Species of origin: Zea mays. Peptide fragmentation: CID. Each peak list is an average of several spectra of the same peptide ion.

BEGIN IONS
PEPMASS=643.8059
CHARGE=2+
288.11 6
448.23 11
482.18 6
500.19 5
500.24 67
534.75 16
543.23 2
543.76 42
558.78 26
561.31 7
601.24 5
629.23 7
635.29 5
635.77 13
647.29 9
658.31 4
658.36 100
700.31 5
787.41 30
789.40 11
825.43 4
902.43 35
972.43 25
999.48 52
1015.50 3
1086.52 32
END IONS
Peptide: AESPDEPILC[+57.0215]R (confident, 99%)
Mods: carbamidomethylation on C10; Calculated monoisotopic mass: 1285.5973 Da; Share of listed intensity explained: 81%; Stretches of unproven order: A1-E2, L9-R11
Marked peaks:
288.11: b3
448.23: y3
482.18: b5-H2O
500.19: b5
500.24: y8++
534.75: y9-H2O++
543.76: y9++
561.31: y4
601.24: a6
629.23: b6
635.29: p-NH3++
658.36: y5
787.41: y6
902.43: y7
999.48: y8
1086.52: y9